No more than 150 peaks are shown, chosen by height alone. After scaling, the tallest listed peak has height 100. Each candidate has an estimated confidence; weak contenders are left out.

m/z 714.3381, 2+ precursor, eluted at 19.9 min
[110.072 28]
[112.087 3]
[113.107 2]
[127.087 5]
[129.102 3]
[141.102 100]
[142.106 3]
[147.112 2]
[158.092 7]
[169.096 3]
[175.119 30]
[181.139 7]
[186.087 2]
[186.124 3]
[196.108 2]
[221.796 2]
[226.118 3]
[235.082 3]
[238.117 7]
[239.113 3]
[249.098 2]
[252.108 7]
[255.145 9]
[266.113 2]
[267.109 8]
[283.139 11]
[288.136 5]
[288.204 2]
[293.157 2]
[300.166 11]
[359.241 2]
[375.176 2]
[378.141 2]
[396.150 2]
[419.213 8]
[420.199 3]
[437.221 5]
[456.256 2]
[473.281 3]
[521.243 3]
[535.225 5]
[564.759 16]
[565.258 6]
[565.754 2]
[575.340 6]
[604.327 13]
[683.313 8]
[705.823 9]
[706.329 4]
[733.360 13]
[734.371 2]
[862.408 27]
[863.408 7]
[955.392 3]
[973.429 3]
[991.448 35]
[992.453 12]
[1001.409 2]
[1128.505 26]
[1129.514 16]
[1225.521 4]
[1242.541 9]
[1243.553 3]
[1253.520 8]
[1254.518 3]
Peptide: [Carbamidomethyl]-KNHEEEMNALR
Assignment confidence: low, 55%
Next best: K[Carbamidomethyl]NHEEEMNALR [very low, 35%]
Neutral mass: 1426.662 Da
Marked peaks, assuming the first: 110.07 imm(H), 112.09 imm(R-NH3), 158.09 y1-NH3, 175.12 y1, 186.09 int(NA), 186.12 b1, 239.11 int(HE-CO), 249.10 int(HE-H2O), 252.11 int(NH), 267.11 int(HE), 283.14 b2-NH3, 288.20 y2, 300.17 b2, 359.24 y3, 378.14 int(HEE-H2O), 396.15 int(HEE), 419.21 b3-H2O, 420.20 b3-NH3, 437.22 b3, 456.26 y4-NH3, 473.28 y4, 535.23 b8++, 564.76 y9++, 565.26 y9++ isotope, 565.75 y9++ 2nd isotope, 604.33 y5, 705.82 parent-NH3++, 706.33 parent-NH3++ isotope, 733.36 y6, 862.41 y7, 863.41 y7 isotope, 955.39 b7, 973.43 y8-H2O, 991.45 y8, 992.45 y8 isotope, 1128.51 y9, 1129.51 y9 isotope, 1225.52 y10-NH3, 1242.54 y10, 1243.55 y10 isotope

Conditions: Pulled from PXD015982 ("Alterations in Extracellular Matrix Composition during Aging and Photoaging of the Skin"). Sample from Homo sapiens. Experimental condition: material: skin, forearm (sun-exposed). The peptides come from proteins digested with trypsin. Spectra were acquired on LTQ Orbitrap Velos.